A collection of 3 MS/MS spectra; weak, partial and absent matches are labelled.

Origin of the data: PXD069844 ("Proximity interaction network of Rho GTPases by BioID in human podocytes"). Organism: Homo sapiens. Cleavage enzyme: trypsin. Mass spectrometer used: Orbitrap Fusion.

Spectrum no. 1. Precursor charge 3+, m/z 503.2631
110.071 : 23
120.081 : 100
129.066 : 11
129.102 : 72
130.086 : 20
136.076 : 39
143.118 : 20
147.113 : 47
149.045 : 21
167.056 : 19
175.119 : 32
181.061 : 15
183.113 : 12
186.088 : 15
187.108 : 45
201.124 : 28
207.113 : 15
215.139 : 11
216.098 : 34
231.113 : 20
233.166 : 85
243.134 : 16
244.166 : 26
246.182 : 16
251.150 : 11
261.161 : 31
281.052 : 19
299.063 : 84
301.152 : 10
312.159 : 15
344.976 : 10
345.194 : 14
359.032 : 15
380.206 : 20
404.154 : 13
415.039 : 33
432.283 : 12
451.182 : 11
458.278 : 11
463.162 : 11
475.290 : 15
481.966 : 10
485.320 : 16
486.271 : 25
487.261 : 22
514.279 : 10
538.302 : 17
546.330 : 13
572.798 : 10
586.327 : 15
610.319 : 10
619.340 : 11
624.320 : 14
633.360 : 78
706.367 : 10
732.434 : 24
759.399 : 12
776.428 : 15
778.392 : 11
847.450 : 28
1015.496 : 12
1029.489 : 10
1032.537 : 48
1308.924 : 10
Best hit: LFSQGQDVSNK[Carboxymethyl]VK - moderate
Assignments: {"y1": 147.113, "y2": 246.182, "y3": 432.283, "y4": 546.330, "y5": 633.360, "y6": 732.434, "y7": 847.450, "y9": 1032.537, "y11²⁺": 624.320, "b2": 261.161, "y1-H2O": 129.102, "y1-NH3": 130.086, "y9-NH3": 1015.496, "a2": 233.166, "int VSN": 301.152, "imm F": 120.081}

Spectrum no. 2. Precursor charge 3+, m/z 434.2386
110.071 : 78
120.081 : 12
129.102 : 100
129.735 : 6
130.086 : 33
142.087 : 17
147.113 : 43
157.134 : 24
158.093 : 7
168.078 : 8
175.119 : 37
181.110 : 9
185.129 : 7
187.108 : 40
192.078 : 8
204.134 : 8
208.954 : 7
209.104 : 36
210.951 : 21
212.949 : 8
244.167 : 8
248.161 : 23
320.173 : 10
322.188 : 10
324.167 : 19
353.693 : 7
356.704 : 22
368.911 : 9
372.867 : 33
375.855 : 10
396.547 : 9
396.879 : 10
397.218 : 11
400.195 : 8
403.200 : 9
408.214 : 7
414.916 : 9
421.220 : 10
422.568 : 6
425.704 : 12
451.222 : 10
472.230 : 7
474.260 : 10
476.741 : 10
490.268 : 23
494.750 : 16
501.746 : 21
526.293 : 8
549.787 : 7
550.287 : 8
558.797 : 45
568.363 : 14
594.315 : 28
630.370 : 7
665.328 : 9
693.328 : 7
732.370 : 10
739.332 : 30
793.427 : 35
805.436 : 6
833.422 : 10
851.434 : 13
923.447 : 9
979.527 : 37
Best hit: LAHK[Carboxymethyl]YRPETK - moderate
Assignments: {"y1": 147.113, "y2": 248.161, "y4": 474.260, "y6": 793.427, "y6²⁺": 397.218, "y7": 979.527, "y7²⁺": 490.268, "y8²⁺": 558.797, "y8³⁺": 372.867, "y9²⁺": 594.315, "y9³⁺": 396.547, "b2": 185.129, "b3": 322.188, "y1-H2O": 129.102, "y1-NH3": 130.086, "y8-H2O²⁺": 549.787, "y8-NH3²⁺": 550.287, "a2": 157.134, "imm H": 110.071, "y9³⁺ 13C": 396.879}

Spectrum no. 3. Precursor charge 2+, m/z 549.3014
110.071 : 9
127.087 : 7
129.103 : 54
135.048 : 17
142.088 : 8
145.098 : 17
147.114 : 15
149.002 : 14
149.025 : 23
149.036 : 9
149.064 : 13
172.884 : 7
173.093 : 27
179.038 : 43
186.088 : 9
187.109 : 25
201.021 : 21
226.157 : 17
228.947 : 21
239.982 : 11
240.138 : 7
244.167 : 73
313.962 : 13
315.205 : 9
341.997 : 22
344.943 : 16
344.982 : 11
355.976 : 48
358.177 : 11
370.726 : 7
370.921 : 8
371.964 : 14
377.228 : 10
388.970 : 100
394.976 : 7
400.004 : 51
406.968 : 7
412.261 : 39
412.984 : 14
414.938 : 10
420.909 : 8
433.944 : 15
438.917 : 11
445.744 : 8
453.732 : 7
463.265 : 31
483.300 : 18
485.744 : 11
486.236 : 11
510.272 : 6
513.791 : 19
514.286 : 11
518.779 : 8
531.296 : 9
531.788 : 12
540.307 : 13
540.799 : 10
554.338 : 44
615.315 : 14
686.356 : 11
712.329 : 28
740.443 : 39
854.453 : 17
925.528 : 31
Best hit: ATGQK[Carboxymethyl]AAPAPK - moderate
Assignments: {"y1": 147.114, "y2": 244.167, "y3": 315.205, "y4": 412.261, "y5": 483.300, "y6": 554.338, "y7": 740.443, "y7²⁺": 370.726, "y9": 925.528, "y9²⁺": 463.265, "y10²⁺": 513.791, "b2": 173.093, "b4": 358.177, "b6": 615.315, "b7": 686.356, "b9": 854.453, "y1-H2O": 129.103, "y2-H2O": 226.157, "a2": 145.098, "prec-H2O²⁺": 540.307, "prec-NH3²⁺": 540.799, "int AAP": 240.138}